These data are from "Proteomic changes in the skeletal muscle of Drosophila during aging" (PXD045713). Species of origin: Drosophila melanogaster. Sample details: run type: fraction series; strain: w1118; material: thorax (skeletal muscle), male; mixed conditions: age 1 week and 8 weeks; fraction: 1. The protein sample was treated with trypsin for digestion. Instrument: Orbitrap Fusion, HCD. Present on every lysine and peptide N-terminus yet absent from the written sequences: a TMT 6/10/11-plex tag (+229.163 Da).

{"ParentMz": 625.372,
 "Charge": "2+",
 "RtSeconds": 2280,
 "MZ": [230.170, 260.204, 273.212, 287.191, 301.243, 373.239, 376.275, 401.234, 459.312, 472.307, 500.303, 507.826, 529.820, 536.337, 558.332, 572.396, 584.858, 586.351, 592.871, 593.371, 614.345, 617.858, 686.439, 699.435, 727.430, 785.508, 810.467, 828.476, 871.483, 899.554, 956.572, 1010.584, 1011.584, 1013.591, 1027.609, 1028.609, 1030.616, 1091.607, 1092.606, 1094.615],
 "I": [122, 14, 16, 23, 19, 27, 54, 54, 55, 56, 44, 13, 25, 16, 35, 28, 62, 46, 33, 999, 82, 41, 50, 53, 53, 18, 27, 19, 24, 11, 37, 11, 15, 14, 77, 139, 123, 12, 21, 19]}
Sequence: GNVNLM[+15.9949]K
Chance of being right: 0.99
Elemental formula: C48[13C]8H98N12[15N]2O15S
Calculated mass: 1248.7266 Da
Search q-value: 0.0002
Organism: Drosophila melanogaster
Precursor neutral mass: 1248.729 Da
Labelled peaks: 376.275 [y1], 287.191 [b1], 401.234 [b2], 500.303 [b3], 614.345 [b4], 727.430 [b5], 459.312 [y2-64], 572.396 [y3-64], 686.439 [y4-64], 785.508 [y5-64], 899.554 [y6-64], 810.467 [b6-64], 373.239 [a2], 472.307 [a3], 586.351 [a4], 699.435 [a5], 593.371 [p-64^2+], 230.170 [cleaved tag]